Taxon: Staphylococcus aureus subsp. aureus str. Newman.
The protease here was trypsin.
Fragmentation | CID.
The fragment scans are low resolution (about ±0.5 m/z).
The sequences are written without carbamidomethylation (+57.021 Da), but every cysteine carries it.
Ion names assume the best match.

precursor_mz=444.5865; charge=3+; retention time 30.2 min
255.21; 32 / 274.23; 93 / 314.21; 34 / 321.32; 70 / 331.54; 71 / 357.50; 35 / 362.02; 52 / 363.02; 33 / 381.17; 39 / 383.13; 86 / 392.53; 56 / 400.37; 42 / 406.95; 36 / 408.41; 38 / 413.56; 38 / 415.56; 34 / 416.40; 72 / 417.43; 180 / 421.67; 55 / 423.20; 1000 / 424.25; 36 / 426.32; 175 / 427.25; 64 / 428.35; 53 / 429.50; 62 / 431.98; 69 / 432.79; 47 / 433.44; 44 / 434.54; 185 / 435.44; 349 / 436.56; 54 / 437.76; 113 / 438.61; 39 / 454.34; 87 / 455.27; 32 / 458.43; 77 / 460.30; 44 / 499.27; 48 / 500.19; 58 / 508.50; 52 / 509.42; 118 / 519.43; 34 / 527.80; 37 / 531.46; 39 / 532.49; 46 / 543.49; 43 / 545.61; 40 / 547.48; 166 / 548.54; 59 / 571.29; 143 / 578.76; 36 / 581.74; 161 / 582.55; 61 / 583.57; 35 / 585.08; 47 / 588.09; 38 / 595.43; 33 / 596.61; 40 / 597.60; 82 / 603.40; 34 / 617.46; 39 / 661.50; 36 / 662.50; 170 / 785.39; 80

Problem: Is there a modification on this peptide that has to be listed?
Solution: Yes. The peptide carries the following: a heavy SILAC label on R1, oxidation on M2, a heavy SILAC label on K9 and a heavy SILAC label on R10.

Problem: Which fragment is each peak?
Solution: y2 at 321.32 | y3 at 434.54 | y4 at 547.48 | y4(2+) at 274.23 | y5 at 662.50 | b2 at 314.21 | b4 at 571.29 | b6 at 785.39 | y3-NH3 at 417.43 | b3-NH3 at 426.32 | b3-NH3 iso1 at 427.25 | y4 iso1 at 548.54

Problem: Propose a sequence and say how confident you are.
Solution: R[+10.0083]M[+15.9949]EQVDLIK[+8.0142]R[+10.0083] - high

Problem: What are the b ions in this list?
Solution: b2, b4 and b6.

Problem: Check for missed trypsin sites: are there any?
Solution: No missed sites.